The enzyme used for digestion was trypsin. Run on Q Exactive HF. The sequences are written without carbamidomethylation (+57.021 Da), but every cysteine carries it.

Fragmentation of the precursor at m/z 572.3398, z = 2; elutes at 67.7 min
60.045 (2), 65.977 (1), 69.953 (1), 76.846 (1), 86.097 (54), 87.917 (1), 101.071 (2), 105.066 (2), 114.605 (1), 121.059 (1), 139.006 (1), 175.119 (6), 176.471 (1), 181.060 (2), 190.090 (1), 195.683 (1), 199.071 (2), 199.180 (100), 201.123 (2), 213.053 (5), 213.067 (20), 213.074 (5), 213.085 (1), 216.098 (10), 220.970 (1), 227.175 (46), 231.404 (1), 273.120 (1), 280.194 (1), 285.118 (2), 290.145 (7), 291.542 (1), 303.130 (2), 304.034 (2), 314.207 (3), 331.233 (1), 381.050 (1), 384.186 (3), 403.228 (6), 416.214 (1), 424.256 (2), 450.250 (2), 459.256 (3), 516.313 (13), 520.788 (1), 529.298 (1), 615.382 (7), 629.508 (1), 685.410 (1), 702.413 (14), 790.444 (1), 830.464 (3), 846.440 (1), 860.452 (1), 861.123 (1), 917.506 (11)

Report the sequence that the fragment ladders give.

With m/z 572.3398 and charge 2+, the precursor has a neutral mass of 1142.665 Da.

From the C-terminus, the y series, with water plus one proton (19.018) as its origin:
y1 175.119: +156.101 = R
y2 290.145: +115.026 = D
y3 403.228: +113.083 = L/I
y4 516.313: +113.085 = L/I
y5 615.382: +99.069 = V
y6 702.413: +87.031 = S
y7 830.464: +128.051 = Q
y8 917.506: +87.042 = S
Between the last y ion and the whole peptide (MH+): 226.17 = a mass that would fit L/I + L/I

We read the b series from the N-terminus, starting from a proton (1.007):
b2 227.175: +226.168 = a mass that would fit L/I + L/I
b3 314.207: +87.032 = S
b5 529.298: +215.091 = a gap, perhaps N + T, or Q + S

Result: <gap 226.168>SQSVLLDR, incomplete where a mass is shown. I and L are not distinguished.

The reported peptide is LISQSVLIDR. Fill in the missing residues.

Gap 226.168 -> LI (226.168)
Total: 1142.666 Da calculated, 1142.665 Da from the precursor.

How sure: 99%
Peaks accounted for: 175.119 y1; 290.145 y2; 403.228 y3; 516.313 y4; 615.382 y5; 702.413 y6; 830.464 y7; 917.506 y8; 459.256 y8 2+; 227.175 b2; 314.207 b3; 529.298 b5; 273.120 y2-NH3; 450.250 y8-H2O 2+; 424.256 b4-H2O; 199.180 a2; 201.123 internal IS; 216.098 internal SQ; 285.118 internal SQS-H2O; 303.130 internal SQS; 416.214 internal ISQS; 60.045 imm S; 86.097 imm L/I; 101.071 imm Q